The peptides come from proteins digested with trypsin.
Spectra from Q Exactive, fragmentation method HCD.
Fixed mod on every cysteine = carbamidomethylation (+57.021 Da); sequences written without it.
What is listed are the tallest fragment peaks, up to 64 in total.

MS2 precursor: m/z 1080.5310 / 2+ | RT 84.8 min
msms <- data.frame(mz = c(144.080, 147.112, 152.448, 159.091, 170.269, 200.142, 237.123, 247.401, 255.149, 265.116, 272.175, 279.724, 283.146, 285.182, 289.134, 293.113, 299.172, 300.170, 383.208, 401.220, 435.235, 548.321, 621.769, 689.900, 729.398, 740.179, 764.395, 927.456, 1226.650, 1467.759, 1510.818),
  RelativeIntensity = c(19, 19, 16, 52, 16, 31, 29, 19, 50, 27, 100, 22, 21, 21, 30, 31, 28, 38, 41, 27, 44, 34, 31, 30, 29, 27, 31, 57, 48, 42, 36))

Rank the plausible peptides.
WLTYEELANLYSELCKK (prob. 90%)

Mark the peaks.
{"y1": 147.112, "imm(W)": 159.091, "int(TY-CO)": 237.123, "int(TY)": 265.116, "a2": 272.175, "int(CK)": 289.134, "int(YE)": 293.113, "int(LAN)": 299.172, "b2": 300.170, "b3-H2O": 383.208, "b3": 401.220, "y3": 435.235, "y4": 548.321, "y6": 764.395, "y7": 927.456, "y12": 1467.759}

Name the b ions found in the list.
b2 and b3.